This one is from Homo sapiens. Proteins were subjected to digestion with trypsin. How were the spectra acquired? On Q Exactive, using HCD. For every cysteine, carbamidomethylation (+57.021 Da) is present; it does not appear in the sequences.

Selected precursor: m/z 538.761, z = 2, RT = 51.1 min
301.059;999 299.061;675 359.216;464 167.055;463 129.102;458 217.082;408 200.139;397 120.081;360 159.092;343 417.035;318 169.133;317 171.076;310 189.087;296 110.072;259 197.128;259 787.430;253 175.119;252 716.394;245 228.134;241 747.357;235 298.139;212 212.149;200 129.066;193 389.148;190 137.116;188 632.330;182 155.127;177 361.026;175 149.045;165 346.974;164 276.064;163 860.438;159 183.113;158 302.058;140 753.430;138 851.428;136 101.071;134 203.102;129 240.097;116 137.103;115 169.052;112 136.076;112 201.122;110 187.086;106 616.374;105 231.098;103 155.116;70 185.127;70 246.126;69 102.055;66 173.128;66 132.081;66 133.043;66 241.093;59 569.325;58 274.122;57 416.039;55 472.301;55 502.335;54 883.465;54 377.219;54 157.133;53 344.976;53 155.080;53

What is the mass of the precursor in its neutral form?
Using (m/z − 1.00728) × 2, the mass is 1075.507 Da.

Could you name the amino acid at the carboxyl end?
Lysine [K].

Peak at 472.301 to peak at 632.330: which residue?
Delta = 160.029; match: cysteine (C) with carbamidomethylation (residue mass 160.031).

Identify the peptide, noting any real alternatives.
- TDLDCIFGK[+8.0142]	0.99

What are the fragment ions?
155.127 is y1, 212.149 is y2, 359.216 is y3, 472.301 is y4, 632.330 is y5, 747.357 is y6, 860.438 is y7, 217.082 is b2, 137.116 is y1-18, 189.087 is a2, 389.148 is internal LDC, 120.081 is F immonium, 133.043 is C(cam) immonium

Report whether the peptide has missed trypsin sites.
None present.

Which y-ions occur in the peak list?
y1, y2, y3, y4, y5, y6 and y7.

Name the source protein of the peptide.
PIN2/TERF1-interacting telomerase inhibitor 1 (PINX1, Q96BK5), residues 141 to 149.

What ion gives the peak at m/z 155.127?
The ion y1 accounts for m/z 155.127: the last residue (K), charge 1+.